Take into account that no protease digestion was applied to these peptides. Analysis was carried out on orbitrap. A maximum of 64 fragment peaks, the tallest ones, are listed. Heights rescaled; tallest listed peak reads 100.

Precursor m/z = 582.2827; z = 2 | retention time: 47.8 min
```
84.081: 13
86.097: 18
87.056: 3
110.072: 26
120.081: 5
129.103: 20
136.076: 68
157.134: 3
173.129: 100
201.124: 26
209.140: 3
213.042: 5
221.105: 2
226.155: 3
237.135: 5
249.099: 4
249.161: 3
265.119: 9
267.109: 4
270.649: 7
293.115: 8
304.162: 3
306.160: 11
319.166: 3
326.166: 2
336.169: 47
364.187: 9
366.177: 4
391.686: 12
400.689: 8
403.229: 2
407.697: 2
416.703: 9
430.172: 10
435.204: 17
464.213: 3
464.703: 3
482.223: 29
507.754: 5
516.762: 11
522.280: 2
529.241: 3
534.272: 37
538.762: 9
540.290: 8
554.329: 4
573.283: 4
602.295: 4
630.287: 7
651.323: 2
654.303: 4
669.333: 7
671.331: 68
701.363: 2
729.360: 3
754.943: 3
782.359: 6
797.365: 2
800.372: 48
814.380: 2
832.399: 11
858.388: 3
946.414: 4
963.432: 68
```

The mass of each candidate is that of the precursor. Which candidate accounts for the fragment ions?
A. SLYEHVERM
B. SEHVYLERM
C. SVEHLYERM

A
b and y ions matched to peaks: 15 for A, 6 for B and 6 for C.

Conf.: confident, 99%
Ions assigned: 173.13 a2+, 671.33 y5+, 136.08 immonium Y, 963.43 y7+, 800.37 y6+, 336.17 y5++, 534.27 y4+, 482.22 y7++, 110.07 immonium H, 201.12 b2+, 86.10 immonium L/I, 435.20 y3+, 391.69 y6-H2O++, 306.16 y2+, 430.17 internal YEH, 364.19 b3+, 538.76 y8++, 265.12 internal YE-CO, 400.69 y6++, 293.12 internal YE, 630.29 b5+, 782.36 y6-H2O+, 507.75 b8++, 237.14 internal HV, 267.11 internal EH, 946.41 y7-NH3+, 654.30 y5-NH3+, 249.10 internal EH-H2O, 366.18 internal EHV, 602.30 a5+, 209.14 internal HV-CO, 729.36 b6+, 529.24 internal YEHV, 522.28 internal HVER, 701.36 a6+